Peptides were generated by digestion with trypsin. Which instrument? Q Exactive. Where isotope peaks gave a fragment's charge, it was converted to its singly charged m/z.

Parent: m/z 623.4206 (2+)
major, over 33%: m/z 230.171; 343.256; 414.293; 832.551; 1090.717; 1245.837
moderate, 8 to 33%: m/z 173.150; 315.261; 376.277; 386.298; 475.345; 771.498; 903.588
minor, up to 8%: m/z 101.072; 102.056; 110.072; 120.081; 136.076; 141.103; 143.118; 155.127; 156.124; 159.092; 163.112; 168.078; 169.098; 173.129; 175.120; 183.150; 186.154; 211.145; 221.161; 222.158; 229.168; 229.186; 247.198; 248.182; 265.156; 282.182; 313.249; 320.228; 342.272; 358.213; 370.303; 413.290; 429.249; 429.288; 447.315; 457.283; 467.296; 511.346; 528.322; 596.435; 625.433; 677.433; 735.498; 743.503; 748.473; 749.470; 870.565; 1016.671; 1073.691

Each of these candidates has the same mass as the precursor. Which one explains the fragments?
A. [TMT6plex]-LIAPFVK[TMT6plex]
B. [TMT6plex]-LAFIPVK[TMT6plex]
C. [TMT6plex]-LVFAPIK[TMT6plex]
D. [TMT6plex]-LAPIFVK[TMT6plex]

(D)
For the b and y ions, the match counts are 6 for A, 8 for B, 4 for C and 10 for D.

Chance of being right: 95%
Annotated peaks: 120.081 -> imm. F, 141.103 -> int(AP-CO), 169.098 -> int(AP), 183.150 -> int(PI-CO), 211.145 -> int(PI), 230.171 -> whole tag, 282.182 -> int(API), 315.261 -> a1, 343.256 -> b1, 358.213 -> int(PIF), 376.277 -> y1, 386.298 -> a2, 414.293 -> b2, 429.249 -> int(APIF), 457.283 -> int(PIFV), 475.345 -> y2, 511.346 -> b3, 735.498 -> y4, 743.503 -> a5, 771.498 -> b5, 832.551 -> y5, 870.565 -> b6, 903.588 -> y6, 1245.837 -> precursor